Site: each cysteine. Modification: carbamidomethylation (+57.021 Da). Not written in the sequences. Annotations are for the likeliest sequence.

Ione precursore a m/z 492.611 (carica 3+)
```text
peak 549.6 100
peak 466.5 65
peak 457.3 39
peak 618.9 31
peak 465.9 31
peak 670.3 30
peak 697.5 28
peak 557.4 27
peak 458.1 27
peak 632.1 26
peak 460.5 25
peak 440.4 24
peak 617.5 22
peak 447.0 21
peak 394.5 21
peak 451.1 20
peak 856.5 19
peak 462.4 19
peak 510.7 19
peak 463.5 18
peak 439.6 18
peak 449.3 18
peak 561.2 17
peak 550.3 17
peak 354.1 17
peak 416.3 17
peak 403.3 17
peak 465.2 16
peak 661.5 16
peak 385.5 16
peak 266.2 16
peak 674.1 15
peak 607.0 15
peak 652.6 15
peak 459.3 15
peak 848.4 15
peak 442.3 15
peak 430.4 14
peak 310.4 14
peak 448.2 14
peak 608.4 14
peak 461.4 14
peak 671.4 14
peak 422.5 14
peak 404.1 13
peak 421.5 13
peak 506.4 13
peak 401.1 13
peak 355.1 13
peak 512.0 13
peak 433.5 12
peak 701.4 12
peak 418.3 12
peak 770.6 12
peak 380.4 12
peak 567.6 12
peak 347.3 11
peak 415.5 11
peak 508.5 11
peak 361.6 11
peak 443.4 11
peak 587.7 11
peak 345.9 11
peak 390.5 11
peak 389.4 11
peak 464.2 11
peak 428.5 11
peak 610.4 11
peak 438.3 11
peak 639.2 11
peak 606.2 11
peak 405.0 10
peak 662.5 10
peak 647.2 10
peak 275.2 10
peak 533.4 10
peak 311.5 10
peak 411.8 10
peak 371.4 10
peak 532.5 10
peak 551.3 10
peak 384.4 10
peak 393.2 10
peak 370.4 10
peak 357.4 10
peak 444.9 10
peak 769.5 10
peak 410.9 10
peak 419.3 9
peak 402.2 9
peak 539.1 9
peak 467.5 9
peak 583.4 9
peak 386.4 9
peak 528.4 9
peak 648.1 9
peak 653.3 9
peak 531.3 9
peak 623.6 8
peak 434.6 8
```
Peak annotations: [(549.6, "b4"), (557.4, "y5"), (460.5, "b8++"), (856.5, "y8"), (385.5, "y7++"), (442.3, "y4"), (769.5, "y7")]
Putative peptide: K(+8.01)QFHASVIDSVTK(+8.01) (99%)
Mods: a heavy SILAC label on K1 and a heavy SILAC label on K13
Chemical formula: C53[13C]12H106N14[15N]4O20
Bond coverage: 5 of 12
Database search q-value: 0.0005
Species: Homo sapiens
Precursor neutral mass: 1474.811 Da
Residues the ladder does not order: K1-H4, V7-I8, S10-K13

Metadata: Species of origin: Homo sapiens. Sample details: strain: RPE-1; material: cell lysate; extract: GFP nanotrap immunoprecipitation; silac channels: GFP (light), GFP-SNX3 (medium), GFP-SNX12 (heavy). The protein sample was treated with trypsin for digestion. The fragmentation method was CID, and the measurements were made on LTQ Orbitrap Velos. The fragment scans are low resolution (about ±0.5 m/z).